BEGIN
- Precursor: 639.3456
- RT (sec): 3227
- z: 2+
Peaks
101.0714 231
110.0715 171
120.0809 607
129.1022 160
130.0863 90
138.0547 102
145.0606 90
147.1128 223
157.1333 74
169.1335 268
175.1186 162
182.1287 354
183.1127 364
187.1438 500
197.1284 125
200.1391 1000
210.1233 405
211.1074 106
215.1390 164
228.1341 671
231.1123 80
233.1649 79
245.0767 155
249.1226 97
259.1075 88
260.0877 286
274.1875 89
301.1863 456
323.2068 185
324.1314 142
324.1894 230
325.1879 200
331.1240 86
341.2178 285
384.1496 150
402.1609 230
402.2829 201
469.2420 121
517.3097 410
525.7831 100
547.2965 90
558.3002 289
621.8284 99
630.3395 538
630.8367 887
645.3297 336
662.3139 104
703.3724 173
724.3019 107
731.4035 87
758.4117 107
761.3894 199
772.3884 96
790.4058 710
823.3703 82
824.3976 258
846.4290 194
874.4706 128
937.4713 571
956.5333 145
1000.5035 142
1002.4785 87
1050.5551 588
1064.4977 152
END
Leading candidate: QVLFSADDRVK
ID confidence: 99%
Not ruled out: nothing close
Mods: none; Molecular formula: C56H92N16O18; Theoretical neutral mass: 1276.6776 Da; Precursor error: -0.7 ppm; Share of listed intensity explained: 56%; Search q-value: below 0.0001; Source protein: Fructose-bisphosphate aldolase C (Aldoc, P05063); Species: Mus musculus
Marked peaks:
101.07 → a1
120.08 → imm. F
129.10 → y1-H2O
130.09 → y1-NH3
147.11 → y1
200.14 → a2
210.12 → b2-H2O
211.11 → b2-NH3
228.13 → b2
323.21 → b3-H2O
324.19 → b3-NH3
341.22 → b3
402.28 → y3
469.24 → y8²⁺
517.31 → y4
525.78 → y9²⁺
630.34 → precursor-H2O²⁺
630.84 → precursor-NH3²⁺
703.37 → y6
761.39 → b7
772.39 → y7-H2O
790.41 → y7
937.47 → y8
1050.56 → y9

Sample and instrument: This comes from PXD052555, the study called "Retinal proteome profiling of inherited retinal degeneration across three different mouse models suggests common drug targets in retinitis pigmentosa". The sample under study is from Mus musculus. Conditions of this sample: material: retina; genotype: wild type; health: healthy; time: postnatal day 38; setting: dark rearing to postnatal day 28, then cyclic light rearing for 9 days; sex: female. Digest: trypsin. Instrument = Q Exactive; fragmentation = HCD.